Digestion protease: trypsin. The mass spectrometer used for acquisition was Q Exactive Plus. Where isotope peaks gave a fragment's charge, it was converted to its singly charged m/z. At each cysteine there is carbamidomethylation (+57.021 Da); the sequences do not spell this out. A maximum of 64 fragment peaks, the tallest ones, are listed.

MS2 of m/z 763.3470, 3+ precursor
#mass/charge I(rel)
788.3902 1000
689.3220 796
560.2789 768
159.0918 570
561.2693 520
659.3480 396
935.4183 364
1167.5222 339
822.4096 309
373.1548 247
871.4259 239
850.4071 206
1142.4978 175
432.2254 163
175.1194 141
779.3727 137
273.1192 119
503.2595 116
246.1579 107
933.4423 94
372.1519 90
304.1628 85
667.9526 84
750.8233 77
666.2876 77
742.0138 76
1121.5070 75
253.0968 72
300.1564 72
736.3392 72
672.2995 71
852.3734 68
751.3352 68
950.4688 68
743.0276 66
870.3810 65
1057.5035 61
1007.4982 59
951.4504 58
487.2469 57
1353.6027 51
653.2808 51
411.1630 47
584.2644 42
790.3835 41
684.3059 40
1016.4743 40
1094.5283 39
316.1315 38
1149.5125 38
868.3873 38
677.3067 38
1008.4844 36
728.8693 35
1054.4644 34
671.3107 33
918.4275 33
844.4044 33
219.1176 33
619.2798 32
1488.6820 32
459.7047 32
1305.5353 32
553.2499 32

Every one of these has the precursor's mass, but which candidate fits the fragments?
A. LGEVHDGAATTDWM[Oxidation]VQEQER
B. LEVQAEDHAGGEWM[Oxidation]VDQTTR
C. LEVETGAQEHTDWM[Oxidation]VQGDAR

A fits best. Matched b and y ions by option: 17 for A, 1 for B and 4 for C.

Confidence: 0.99
Marked peaks: 159.0918 W immonium, 175.1194 y1, 300.1564 b3, 304.1628 y2, 432.2254 y3, 459.7047 y7-NH3²⁺, 561.2693 y4, 584.2644 b12²⁺, 671.3107 y5-H2O, 672.2995 y5-NH3, 677.3067 b13²⁺, 689.3220 y5, 742.0138 prec-CH4SO³⁺, 750.8233 b14²⁺, 779.3727 b8, 788.3902 y6, 822.4096 a9, 850.4071 b9, 871.4259 y7-CH4SO, 933.4423 b10-H2O, 935.4183 y7, 951.4504 b10, 1057.5035 y8-CH4SO, 1121.5070 y8, 1149.5125 b12-H2O, 1167.5222 b12, 1353.6027 b13